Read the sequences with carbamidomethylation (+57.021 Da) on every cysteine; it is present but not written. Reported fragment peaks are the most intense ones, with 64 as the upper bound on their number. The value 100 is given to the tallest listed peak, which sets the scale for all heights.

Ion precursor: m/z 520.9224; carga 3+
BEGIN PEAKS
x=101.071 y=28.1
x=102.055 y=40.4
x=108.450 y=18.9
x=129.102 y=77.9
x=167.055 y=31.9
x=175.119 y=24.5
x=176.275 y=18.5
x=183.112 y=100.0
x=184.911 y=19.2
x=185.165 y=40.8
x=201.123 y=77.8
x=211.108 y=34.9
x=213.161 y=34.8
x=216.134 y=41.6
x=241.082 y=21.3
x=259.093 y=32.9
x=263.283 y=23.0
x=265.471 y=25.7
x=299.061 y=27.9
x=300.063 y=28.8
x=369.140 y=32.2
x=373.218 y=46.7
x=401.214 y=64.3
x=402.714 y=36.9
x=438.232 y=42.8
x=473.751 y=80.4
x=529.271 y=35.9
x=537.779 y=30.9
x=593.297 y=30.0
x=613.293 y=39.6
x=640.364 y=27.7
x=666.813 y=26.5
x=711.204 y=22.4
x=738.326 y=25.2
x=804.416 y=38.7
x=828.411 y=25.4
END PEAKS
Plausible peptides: {"EVEEQAATSDKPTR": "almost certain, 99%"}
Mods: none; Formula: C63H105N19O27; Calculated monoisotopic mass: 1559.7427 Da; Precursor mass error: +1.7 ppm; Matched intensity: 44%; Bond coverage: 6 of 13; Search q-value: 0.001; Protein: Rhodanese domain-containing protein (LOC112282484, A0A2K1KIA3); Taxon: Physcomitrium patens; Measured neutral mass: 1559.745 Da
Peaks accounted for:
BEGIN PEAKS
x=101.071 y=28.1 imm(Q)
x=102.055 y=40.4 a1
x=108.450 y=18.9 n/a
x=129.102 y=77.9 n/a
x=167.055 y=31.9 n/a
x=175.119 y=24.5 y1
x=176.275 y=18.5 n/a
x=183.112 y=100.0 n/a
x=184.911 y=19.2 n/a
x=185.165 y=40.8 n/a
x=201.123 y=77.8 a2
x=211.108 y=34.9 b2-H2O
x=213.161 y=34.8 n/a
x=216.134 y=41.6 n/a
x=241.082 y=21.3 int. EE-H2O
x=259.093 y=32.9 int. EE
x=263.283 y=23.0 n/a
x=265.471 y=25.7 n/a
x=299.061 y=27.9 n/a
x=300.063 y=28.8 n/a
x=369.140 y=32.2 n/a
x=373.218 y=46.7 y3
x=401.214 y=64.3 n/a
x=402.714 y=36.9 y7^2
x=438.232 y=42.8 y8^2
x=473.751 y=80.4 y9^2
x=529.271 y=35.9 y10-NH3^2
x=537.779 y=30.9 y10^2
x=593.297 y=30.0 y11-H2O^2
x=613.293 y=39.6 n/a
x=640.364 y=27.7 n/a
x=666.813 y=26.5 n/a
x=711.204 y=22.4 n/a
x=738.326 y=25.2 n/a
x=804.416 y=38.7 y7
x=828.411 y=25.4 n/a
END PEAKS

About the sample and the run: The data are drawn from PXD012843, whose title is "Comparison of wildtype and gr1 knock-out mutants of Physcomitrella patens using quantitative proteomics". The sample comes from Physcomitrium patens. Conditions of this sample: material: protonema; treatment: high light; time: 1 h; mixed genotypes: wild type background (plastid roGFP2 sensor line) and gr1 knockout. Peptides were generated by digestion with trypsin. Tandem mass spectra were obtained on Q Exactive by means of HCD fragmentation.